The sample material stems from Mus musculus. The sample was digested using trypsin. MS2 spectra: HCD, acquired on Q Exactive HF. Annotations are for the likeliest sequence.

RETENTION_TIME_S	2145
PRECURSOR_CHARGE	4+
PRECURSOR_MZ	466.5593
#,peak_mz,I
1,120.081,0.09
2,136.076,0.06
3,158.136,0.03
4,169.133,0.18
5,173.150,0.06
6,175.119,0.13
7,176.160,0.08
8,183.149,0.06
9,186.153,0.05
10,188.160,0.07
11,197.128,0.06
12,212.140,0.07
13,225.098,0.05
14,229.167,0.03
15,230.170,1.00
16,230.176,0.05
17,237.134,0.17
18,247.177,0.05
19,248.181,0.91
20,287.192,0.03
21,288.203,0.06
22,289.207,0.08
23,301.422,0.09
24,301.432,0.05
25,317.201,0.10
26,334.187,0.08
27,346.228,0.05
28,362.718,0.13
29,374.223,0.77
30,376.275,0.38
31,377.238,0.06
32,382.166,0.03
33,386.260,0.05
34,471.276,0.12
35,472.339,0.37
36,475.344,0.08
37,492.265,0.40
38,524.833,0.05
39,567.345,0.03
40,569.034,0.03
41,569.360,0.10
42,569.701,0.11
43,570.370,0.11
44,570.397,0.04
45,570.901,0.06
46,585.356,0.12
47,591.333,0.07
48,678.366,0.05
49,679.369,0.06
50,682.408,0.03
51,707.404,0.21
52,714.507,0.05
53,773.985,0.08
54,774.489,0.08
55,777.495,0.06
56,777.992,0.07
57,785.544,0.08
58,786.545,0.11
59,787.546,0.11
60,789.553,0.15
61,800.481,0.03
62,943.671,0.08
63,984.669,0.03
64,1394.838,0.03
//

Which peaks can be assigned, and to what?
376.275 y(1) +K(tmt), 943.671 y(4) +PLK(tmt), 472.339 y(4)^2+, 570.397 y(6)^2+ +PV, 317.201 b(1) +(tmt)-S, 374.223 b(2) +G, 471.276 b(3) +P, 362.718 b(5)^2+ +PR, 707.404 b(5)-NH3, 289.207 a(1), 346.228 a(2), 230.170 intact tag

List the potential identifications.
(tmt)-SGPPRPVPLK(tmt)K(tmt)
Match confidence: almost certain

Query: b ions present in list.
b1, b2, b3 and b5.